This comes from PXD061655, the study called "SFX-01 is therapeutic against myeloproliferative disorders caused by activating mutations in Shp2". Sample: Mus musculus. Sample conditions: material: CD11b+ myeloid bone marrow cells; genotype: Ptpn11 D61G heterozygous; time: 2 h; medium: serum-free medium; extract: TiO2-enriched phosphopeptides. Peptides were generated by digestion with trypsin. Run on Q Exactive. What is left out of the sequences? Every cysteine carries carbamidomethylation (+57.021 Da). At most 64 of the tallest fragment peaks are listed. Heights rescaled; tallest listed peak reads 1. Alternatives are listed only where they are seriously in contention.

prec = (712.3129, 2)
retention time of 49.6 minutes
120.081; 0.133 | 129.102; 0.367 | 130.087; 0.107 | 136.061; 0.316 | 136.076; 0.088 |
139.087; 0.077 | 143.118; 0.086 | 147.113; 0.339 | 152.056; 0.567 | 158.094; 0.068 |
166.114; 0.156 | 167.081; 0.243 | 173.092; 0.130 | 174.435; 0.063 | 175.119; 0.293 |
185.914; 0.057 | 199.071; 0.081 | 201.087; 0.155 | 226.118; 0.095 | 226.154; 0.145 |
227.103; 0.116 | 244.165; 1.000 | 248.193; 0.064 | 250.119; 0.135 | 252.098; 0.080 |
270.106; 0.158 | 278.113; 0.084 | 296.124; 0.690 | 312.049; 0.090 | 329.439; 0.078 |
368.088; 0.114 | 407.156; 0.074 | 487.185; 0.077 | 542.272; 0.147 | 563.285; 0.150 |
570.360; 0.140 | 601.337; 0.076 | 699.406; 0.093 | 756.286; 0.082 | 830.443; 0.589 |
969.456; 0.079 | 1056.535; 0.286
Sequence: AES(ph)PEMEVNLPK
Confidence: 99%
Not ruled out: -
Elemental formula: C57H95N14O24PS; Theoretical neutral mass: 1422.6102 Da; Explained intensity: 51%; From protein: AHNAK nucleoprotein (Ahnak, E9Q616); Location: 891-902; Protein's organism: Mus musculus; Measured neutral mass: 1422.611 Da; Residues the ladder does not order: A1-E2, P4-E5, V8-L10
Ions assigned:
* 244.17 = y2+
* 830.44 = y7+
* 129.10 = y1-H2O+
* 147.11 = y1+
* 1056.54 = y9+
* 270.11 = b3-H3PO4+
* 201.09 = b2+
* 563.29 = y10-H3PO4++
* 226.15 = y2-H2O+
* 570.36 = y5+
* 173.09 = a2+
* 227.10 = int. PE
* 368.09 = b3+
* 130.09 = y1-NH3+
* 699.41 = y6+
* 756.29 = b7-H3PO4+
* 487.19 = int. PEME